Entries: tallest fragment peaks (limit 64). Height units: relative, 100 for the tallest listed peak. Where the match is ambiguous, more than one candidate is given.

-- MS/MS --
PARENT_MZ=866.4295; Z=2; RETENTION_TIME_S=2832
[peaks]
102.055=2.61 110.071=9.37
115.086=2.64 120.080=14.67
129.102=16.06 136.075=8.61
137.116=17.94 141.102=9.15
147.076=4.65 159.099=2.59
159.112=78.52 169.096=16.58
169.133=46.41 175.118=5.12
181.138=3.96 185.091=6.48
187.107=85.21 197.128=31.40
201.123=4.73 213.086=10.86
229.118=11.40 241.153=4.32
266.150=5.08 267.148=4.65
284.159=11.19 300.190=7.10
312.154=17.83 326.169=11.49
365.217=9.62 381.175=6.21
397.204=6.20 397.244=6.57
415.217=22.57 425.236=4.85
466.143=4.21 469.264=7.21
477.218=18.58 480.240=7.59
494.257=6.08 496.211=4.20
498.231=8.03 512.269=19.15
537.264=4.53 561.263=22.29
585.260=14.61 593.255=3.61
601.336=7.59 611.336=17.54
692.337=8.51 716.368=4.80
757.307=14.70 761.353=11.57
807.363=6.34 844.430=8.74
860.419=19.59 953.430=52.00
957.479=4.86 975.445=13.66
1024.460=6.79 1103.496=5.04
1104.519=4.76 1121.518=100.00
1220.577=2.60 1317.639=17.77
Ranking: {"SVIDPVPAPVGDSHVDGA": "very strong, 99%"}
Modified residues: none
Monoisotopic mass: 1730.8475 Da
Matched intensity: 74%
Bonds covered: 11 of 17
From protein: Serine/threonine-protein kinase PAK 2 (PAK2, Q13177)
Observed mass: 1730.844 Da
Fragment assignments: {"immonium H": 110.071, "y2": 147.076, "a2": 159.112, "b2-H2O": 169.096, "internal PV-CO": 169.133, "internal DP-CO": 185.091, "b2": 187.107, "internal PV": 197.128, "internal ID-CO": 201.123, "internal DP": 213.086, "internal ID": 229.118, "internal PAP": 266.150, "b3": 300.190, "internal DPV": 312.154, "internal IDP": 326.169, "internal PVPA": 365.217, "b4-H2O": 397.204, "b4": 415.217, "internal VIDP": 425.236, "y10^2": 477.218, "b5-H2O": 494.257, "y5": 498.231, "b5": 512.269, "internal PAPVGD": 537.264, "y12^2": 561.263, "y6": 585.260, "b6": 611.336, "y8": 757.307, "y10": 953.430, "y11": 1024.460, "y12": 1121.518, "y13": 1220.577, "y14": 1317.639}

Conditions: The sample under study is from Homo sapiens. SILAC-labelled cell lysates mixed, limited proteolysis with proteinase K followed by trypsin (double digestion) or trypsin only (single digestion); bottom-up LC-MS/MS on a Q Exactive, three technical injections per biological replicate. Recorded for this sample: material: cell lysate; method: SILAC, Q Exactive; silac pair: MCF-10A vs MCF-7. Fragmentation mode: HCD.